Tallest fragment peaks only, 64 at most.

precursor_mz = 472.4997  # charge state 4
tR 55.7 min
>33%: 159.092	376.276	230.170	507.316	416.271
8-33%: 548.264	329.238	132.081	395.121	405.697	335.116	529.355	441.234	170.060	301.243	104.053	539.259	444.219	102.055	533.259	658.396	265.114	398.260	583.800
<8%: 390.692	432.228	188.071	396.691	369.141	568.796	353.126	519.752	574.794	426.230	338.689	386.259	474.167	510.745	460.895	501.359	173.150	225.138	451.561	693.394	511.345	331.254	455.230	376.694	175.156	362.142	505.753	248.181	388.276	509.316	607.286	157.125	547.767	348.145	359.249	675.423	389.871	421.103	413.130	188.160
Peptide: (+229.16)-VSLENVEGVWMK(+229.16) and a calcium ion in place of two protons (+37.947 Da), position not fixed by the fragments, probability 90%
Source protein: Titin (Ttn, A2ASS6)
Protein positions: 2385-2396
Protein's organism: Mus musculus
Observed mass: 1885.970 Da
Ions assigned:
* 159.092 = Imm-W
* 376.276 = y1
* 230.170 = cleaved tag
* 507.316 = y2
* 416.271 = b2
* 329.238 = b1
* 529.355 = b3
* 301.243 = a1
* 104.053 = Imm-M
* 102.055 = Imm-E
* 658.396 = b4
* 398.260 = b2-H2O
* 338.689 = y3-NH3²⁺
* 501.359 = a3
* 693.394 = y3
* 511.345 = b3-H2O
* 388.276 = a2
* 359.249 = y1-NH3

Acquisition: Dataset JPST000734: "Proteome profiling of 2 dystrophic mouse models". Sample source (organism): Mus musculus. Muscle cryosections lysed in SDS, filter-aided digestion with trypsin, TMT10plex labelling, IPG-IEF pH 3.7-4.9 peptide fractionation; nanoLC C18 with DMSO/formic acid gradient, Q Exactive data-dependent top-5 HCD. Experimental condition: strain: C57BL/6 background; material: tibialis anterior muscle; health: mixed: healthy and Duchenne muscular dystrophy models; multiplexed genotypes: wild type, mdx, mdx52 (3 mice each); fraction: IEF fraction 51. Proteins were cut into peptides with trypsin. How were the spectra acquired? On Q Exactive, using HCD.